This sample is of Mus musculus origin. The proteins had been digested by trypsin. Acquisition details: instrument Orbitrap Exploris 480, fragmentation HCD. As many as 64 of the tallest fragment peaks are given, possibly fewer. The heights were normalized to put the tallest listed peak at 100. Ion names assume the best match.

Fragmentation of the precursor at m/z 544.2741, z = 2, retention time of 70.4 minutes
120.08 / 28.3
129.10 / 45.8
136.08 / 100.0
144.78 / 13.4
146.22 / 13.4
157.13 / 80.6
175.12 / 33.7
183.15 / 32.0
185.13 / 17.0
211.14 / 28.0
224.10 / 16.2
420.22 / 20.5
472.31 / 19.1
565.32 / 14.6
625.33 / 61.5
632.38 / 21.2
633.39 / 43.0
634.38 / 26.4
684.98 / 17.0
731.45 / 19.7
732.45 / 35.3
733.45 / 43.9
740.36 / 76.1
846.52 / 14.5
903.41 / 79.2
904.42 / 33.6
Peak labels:
| m/z | ion |
|---|---|
| 175.12 | y1 |
| 625.33 | y5 |
| 740.36 | y6 |
| 903.41 | y7 |
| 185.13 | b2 |
| 157.13 | a2 |
| 136.08 | imm Y |
Call: ALYDYSSLR
Estimated confidence: 99%
PTMs: none
Molecular formula: C49H74N12O16
Calculated mass: 1086.5346 Da
Mass error: -0.9 ppm
Intensity explained: 48%
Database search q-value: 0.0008
Measured neutral mass: 1086.534 Da
Order taken from the database: A1-L2, Y5-L8